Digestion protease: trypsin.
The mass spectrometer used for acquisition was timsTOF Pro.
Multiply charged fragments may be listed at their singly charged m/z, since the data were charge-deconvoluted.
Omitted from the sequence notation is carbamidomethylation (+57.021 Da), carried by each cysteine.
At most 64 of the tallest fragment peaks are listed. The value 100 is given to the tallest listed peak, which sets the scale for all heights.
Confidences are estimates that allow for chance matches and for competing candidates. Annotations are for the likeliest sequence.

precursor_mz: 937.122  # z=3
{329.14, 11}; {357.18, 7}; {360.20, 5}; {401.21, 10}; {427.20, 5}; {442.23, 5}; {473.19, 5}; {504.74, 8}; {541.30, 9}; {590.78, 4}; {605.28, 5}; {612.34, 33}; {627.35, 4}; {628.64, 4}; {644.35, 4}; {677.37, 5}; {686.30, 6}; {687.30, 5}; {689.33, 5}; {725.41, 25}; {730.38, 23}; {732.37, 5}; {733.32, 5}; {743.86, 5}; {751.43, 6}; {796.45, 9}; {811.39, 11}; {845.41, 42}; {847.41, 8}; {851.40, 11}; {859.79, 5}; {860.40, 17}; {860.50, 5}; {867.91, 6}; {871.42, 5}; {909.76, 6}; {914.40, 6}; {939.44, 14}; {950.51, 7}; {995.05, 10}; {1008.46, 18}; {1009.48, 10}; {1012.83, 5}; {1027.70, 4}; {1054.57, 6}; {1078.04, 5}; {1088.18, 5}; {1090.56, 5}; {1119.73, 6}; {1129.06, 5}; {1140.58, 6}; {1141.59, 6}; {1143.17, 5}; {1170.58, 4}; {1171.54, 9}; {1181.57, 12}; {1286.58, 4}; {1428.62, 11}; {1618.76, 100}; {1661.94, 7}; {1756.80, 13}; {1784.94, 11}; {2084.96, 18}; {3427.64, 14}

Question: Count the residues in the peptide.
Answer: The peptide has 25 residues.

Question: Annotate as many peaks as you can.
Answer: int(AQE) = 329.14, b3 = 357.18, y3 = 360.20, int(EQIA) = 442.23, int(N[+0.9840]ELD) = 473.19, y9++ = 504.74, b5 = 541.30, b6 = 612.34, b7 = 725.41, y7 = 730.38, b8 = 796.45, y8 = 845.41, y9 = 1008.46, y10 = 1171.54, y11 = 1286.58, y15 = 1756.80, y18 = 2084.96

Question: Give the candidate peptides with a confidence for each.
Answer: VEQIAAIAQELN[+0.9840]ELDYYDSPSVNAR, probable, 90%